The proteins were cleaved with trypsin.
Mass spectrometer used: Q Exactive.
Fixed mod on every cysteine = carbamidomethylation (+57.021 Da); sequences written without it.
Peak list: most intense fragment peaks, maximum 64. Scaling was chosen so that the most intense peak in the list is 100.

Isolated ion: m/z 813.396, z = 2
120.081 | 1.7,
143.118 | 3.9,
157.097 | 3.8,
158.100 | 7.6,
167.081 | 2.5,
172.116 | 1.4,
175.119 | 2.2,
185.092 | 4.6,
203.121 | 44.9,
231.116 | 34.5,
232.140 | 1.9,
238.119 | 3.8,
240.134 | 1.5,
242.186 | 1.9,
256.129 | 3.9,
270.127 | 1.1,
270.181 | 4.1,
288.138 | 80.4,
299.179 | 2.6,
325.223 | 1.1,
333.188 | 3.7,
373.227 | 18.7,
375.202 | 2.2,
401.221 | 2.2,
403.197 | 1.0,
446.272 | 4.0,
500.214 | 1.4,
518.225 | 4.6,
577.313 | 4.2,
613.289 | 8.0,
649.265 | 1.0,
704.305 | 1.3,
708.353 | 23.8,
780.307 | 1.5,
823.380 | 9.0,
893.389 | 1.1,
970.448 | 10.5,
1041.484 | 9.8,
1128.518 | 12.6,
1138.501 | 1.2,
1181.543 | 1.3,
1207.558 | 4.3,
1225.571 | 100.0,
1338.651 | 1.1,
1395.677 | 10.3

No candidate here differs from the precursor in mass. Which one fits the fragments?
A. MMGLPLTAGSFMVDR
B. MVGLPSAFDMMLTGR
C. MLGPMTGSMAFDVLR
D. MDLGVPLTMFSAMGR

The answer is B, MVGLPSAFDMMLTGR.

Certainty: almost certain, 99%
Ion assignments:
175.119  y1
232.140  y2
333.188  y3
446.272  y4
577.313  y5
708.353  y6
823.380  y7
970.448  y8
1041.484  y9
1128.518  y10
1225.571  y11
613.289  y11++
1338.651  y12
1395.677  y13
231.116  b2
288.138  b3
401.221  b4
1207.558  y11-H2O
270.127  b3-H2O
203.121  a2
373.227  a4
157.097  internal VG
167.081  internal PS-H2O
185.092  internal PS
238.119  internal PSA-H2O
256.129  internal PSA
270.181  internal VGL
403.197  internal PSAF
518.225  internal PSAFD
649.265  internal PSAFDM
120.081  imm F